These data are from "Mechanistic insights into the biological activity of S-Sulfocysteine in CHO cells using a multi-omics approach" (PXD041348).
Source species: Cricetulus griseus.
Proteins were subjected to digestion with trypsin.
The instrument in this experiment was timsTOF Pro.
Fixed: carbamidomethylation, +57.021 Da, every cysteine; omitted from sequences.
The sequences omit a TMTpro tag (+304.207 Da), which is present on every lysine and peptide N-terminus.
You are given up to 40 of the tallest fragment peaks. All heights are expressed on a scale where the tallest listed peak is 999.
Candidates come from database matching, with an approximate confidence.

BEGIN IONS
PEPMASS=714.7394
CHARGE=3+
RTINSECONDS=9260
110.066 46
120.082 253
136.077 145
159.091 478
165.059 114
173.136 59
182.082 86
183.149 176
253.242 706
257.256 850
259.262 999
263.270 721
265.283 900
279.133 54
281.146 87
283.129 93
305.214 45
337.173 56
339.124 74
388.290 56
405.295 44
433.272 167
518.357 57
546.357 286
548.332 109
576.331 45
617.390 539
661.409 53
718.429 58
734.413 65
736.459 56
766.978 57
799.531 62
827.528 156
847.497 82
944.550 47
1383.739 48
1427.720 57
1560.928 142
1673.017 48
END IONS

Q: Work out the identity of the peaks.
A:
| m/z | ion |
|---|---|
| 182.082 | y1 |
| 283.129 | y2 |
| 433.272 | b1 |
| 546.357 | b2 |
| 617.390 | b3 |
| 827.528 | b5 |
| 1560.928 | b8 |
| 518.357 | a2 |
| 799.531 | a5 |
| 734.413 | internal WDK |
| 847.497 | internal IWDK |
| 944.550 | internal PIWDK |
| 136.077 | imm. Y |
| 159.091 | imm. W |
| 305.214 | intact tag |

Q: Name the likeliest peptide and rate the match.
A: QLAPIWDKLGETY (near certain)

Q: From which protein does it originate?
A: Protein disulfide-isomerase (P4HB, Q8R4U2), residues 404 to 416; number of other genes with the same peptide: 4.

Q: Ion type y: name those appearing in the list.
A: y1 and y2.

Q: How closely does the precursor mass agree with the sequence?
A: A theoretical m/z of 714.7412 puts the error at -2.5 ppm.